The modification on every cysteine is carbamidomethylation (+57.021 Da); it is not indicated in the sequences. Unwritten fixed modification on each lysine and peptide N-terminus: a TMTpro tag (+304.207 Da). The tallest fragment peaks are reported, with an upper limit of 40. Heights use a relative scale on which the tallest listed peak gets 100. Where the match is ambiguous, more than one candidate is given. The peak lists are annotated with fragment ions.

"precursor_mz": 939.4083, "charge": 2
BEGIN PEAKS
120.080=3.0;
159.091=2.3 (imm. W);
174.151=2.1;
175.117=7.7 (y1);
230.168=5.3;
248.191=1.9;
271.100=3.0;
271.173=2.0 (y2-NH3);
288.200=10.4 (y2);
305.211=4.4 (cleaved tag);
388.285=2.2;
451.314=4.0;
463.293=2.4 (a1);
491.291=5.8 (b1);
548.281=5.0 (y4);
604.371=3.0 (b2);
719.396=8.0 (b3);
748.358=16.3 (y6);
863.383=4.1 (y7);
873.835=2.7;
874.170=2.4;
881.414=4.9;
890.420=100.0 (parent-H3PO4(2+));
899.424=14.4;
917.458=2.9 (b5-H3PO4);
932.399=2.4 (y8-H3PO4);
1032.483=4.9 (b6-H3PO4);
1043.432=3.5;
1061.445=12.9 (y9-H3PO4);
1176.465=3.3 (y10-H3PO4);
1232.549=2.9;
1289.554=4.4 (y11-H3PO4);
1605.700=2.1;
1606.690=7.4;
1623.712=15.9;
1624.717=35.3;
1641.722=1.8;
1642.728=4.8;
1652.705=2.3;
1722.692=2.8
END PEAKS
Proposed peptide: WLDES(+79.97)DAEMELR 0.99
Modifications: phosphorylation on S5
Chemical formula: C71[13C]7H122N17[15N]2O30PS
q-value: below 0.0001
Residues the ladder does not order: E4-S5, A7-E8, M9-E10

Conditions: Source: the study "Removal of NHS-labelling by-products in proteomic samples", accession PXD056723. The study covers Homo sapiens and Bos taurus. Experimental condition: strain: Expi293; material: cell line tryptic peptides; treatment: pooled quench conditions; extract: phosphopeptide enriched (Zr IMAC); pooled channels: Tris, hydroxylamine, methylamine quench. Digestion protease: trypsin. Tandem mass spectra were obtained on Orbitrap Ascend by means of HCD fragmentation.